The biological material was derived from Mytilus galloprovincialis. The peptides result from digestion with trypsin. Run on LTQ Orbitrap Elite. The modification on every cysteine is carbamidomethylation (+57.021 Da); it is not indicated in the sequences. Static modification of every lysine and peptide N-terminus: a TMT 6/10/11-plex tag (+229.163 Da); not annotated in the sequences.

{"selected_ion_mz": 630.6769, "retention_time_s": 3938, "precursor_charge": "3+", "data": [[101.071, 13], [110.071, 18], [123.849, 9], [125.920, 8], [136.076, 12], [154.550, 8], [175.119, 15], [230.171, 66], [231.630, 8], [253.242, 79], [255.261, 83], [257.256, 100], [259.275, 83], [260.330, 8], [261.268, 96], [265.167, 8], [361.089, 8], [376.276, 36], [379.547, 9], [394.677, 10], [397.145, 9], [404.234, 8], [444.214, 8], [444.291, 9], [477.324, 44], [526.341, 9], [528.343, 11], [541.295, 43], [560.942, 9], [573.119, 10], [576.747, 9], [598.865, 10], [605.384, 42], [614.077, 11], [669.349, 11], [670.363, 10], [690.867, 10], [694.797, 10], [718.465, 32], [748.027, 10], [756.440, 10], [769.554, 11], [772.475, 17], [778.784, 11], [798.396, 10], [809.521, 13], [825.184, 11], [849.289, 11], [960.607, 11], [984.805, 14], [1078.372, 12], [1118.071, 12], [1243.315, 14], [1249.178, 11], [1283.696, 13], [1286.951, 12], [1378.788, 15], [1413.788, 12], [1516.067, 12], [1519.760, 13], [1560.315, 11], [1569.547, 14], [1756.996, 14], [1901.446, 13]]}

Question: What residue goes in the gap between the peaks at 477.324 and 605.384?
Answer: The observed gap, 128.060, agrees with the residue mass of glutamine (Q), 128.059.

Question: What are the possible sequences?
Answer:
* SSHQECTLIQTK - high

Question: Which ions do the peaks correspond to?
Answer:
230.171	whole tag
477.324	y2+
541.295	b3+
605.384	y3+
376.276	y1+
718.465	y4+
110.071	immonium H
101.071	immonium Q
669.349	b4+
798.396	b5+
404.234	b2+

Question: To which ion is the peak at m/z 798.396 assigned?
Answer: Identity of m/z 798.396: b5+ - the first 5 residues (SSHQE), charge 1+.